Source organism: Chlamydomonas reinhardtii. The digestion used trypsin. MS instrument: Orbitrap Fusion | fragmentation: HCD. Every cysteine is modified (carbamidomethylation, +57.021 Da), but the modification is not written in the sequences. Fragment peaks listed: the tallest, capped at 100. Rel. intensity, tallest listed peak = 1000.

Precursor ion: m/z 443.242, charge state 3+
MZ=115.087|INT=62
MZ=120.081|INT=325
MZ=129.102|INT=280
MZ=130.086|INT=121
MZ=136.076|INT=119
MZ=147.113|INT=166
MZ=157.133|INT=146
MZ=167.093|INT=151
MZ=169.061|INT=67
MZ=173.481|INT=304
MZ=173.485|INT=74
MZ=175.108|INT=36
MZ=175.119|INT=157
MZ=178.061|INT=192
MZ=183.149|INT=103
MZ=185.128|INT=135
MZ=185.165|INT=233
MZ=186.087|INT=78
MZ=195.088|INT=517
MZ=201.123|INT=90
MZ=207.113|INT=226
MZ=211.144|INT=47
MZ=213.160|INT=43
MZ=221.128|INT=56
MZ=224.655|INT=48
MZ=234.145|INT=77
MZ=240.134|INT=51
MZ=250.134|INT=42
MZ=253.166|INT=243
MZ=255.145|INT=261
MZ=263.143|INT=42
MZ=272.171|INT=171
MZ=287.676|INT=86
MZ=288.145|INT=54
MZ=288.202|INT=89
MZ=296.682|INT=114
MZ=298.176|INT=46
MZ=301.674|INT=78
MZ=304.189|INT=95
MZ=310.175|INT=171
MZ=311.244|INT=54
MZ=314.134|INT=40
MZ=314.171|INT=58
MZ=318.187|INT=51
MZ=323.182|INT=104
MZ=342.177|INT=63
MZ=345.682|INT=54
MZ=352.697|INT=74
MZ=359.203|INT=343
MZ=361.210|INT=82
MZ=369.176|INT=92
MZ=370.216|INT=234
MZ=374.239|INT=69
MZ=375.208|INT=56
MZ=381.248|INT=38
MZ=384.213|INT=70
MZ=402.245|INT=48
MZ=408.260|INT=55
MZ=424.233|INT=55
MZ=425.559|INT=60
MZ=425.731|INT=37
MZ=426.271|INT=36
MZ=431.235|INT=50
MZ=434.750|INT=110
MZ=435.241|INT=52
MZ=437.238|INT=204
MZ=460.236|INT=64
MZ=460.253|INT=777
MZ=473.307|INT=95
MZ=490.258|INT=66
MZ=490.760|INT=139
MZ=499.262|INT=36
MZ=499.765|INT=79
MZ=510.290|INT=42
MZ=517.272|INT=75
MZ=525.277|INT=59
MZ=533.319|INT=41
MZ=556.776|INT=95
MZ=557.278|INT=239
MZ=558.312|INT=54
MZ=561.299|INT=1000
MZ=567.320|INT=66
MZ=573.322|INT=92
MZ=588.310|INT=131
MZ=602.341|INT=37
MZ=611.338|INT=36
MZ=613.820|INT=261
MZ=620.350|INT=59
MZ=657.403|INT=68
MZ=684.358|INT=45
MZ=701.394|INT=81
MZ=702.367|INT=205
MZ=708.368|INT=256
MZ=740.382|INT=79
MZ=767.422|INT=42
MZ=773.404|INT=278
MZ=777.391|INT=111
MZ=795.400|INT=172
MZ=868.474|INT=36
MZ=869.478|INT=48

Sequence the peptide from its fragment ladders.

Precursor at m/z 443.242 and 3+, hence neutral mass 1326.704 Da.

Starting from water plus a proton (19.018), the y series reads from the C-terminus:
y1 175.119: +156.101 = R
y2 272.171: +97.052 = P
y3 359.203: +87.032 = S
y4 460.253: +101.050 = T
y5 561.299: +101.046 = T
y6 708.368: +147.069 = F
y7 795.400: +87.032 = S
From: last y ion; to: whole peptide (MH+); difference: 532.31 = a gap, not read here

b ladder, starting at 1.007 for a proton, read from the N-terminus:
b2 195.088: +194.081 = a gap that could be G + H
b3 323.182: +128.094 = K
b5 533.319: +210.137 = a gap that could be L/I + P
b6 620.350: +87.031 = S
b7 767.422: +147.072 = F
b8 868.474: +101.052 = T

Together the steps give (194.081 Da)K(210.137 Da)SFTTSPR, with each open stretch written as its mass.

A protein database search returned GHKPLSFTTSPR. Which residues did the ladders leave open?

194.081 Da is GH, whose residues add up to 194.080.
210.137 Da is PL, whose residues add up to 210.137.
Total: 1326.704 Da calculated, 1326.704 Da from the precursor.

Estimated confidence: very high
Ion assignments:
y5+ 561.30
y4+ 460.25
b2+ 195.09
y3+ 359.20
imm. F 120.08
y2-NH3+ 255.15
y6+ 708.37
p-H2O+++ 437.24
y7+ 795.40
y2+ 272.17
y1+ 175.12
a2+ 167.09
y7-H2O+ 777.39
b3+ 323.18
internal PL-CO 183.15
internal LS 201.12
b6-H2O++ 301.67
b7++ 384.21
y10++ 567.32
y3-NH3+ 342.18
b6+ 620.35
b7-H2O++ 375.21
y11+++ 424.23
y10-H2O++ 558.31
y6-H2O++ 345.68
internal PL 211.14
internal PLS 298.18
b7+ 767.42
b5+ 533.32
b8-H2O++ 425.73
b6-H2O+ 602.34
internal KPLS 426.27
b8+ 868.47